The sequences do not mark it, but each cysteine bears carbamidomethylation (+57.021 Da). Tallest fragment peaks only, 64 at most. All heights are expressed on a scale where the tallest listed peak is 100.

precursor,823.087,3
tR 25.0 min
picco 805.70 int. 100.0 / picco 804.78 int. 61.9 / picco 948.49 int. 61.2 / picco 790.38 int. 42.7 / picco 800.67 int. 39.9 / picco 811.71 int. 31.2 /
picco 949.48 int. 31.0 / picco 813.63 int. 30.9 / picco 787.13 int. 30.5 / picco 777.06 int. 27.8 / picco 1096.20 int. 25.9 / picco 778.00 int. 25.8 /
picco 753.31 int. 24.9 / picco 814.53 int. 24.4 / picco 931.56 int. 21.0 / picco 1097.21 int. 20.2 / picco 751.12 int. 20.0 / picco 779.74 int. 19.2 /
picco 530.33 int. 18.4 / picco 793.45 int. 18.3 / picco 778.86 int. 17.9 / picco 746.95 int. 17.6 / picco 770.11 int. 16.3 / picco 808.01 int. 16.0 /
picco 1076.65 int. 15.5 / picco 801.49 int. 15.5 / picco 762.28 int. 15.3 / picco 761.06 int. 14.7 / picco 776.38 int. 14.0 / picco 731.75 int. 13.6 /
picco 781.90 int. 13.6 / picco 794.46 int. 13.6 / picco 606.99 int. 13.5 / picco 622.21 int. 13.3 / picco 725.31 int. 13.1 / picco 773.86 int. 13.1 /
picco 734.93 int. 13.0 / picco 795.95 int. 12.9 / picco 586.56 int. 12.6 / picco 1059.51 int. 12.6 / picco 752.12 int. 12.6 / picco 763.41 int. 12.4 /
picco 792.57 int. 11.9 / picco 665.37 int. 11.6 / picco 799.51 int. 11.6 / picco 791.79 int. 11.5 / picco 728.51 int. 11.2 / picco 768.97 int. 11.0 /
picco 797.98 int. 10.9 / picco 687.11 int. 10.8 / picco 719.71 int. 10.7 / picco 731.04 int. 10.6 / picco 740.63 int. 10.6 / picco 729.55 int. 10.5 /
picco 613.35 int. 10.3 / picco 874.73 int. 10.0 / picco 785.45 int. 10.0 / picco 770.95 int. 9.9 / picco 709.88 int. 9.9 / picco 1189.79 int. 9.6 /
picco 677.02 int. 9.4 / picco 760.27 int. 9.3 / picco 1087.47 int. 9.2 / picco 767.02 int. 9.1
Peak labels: y5+ 665.37; y13++ 753.31; y15++ 874.73; y16++ or y8-NH3+ 931.56; y8+ 948.49; y8+ iso1 949.48; y9+ or b9+ 1076.65; y19++ 1096.20; b10+ 1189.79
Peptide candidates:
1. IYSNKNNELITTQPADFEKNK 90%
Modified residues: none
Matched intensity: 17%
Backbone bonds with an ion: 6 of 20
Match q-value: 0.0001
From protein: Lipoteichoic acid synthase (ltaS, Q99VQ4)
Protein positions: 579-599
Measured neutral mass: 2466.239 Da

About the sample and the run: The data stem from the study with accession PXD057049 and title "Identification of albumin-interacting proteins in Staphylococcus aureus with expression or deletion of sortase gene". The sample originates from Staphylococcus aureus. The sample: genotype: srtA deletion; treatment: albumin bait; extract: albumin pull-down. The peptides come from proteins digested with trypsin. Run on LTQ Orbitrap Elite, fragmented with CID. Fragments were measured at unit resolution, so match them within 0.5 m/z.